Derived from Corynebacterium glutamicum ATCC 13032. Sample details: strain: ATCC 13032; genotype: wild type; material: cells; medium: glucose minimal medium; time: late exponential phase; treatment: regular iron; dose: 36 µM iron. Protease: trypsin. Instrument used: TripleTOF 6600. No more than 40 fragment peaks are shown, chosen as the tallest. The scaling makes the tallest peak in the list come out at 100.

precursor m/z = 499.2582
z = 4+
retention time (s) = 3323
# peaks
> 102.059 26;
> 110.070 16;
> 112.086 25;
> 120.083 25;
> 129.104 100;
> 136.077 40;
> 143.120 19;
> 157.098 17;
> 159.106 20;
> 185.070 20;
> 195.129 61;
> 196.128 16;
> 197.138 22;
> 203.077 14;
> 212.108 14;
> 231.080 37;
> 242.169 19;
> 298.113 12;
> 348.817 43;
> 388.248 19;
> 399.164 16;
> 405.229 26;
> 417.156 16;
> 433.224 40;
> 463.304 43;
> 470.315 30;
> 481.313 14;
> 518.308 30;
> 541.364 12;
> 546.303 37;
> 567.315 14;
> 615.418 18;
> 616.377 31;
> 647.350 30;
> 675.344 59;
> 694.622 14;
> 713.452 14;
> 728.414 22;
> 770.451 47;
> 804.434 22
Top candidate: RFELEVDDSVTEADLKK
Reliability: 90%
Next best: none
Chemical formula: C86H140N22O32
Bond coverage: 4 of 16
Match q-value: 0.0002
Protein match: Phosphoribosylformylglycinamidine synthase subunit PurS (purS, Q8NMI3)
Residues: 42-58
Precursor neutral mass: 1993.004 Da
Marked peaks: 112.086 = imm. R-17, 120.083 = imm. F, 129.104 = y1-18, 405.229 = a3, 433.224 = b3, 518.308 = a4, 546.303 = b4, 647.350 = a5, 675.344 = b5, 804.434 = y7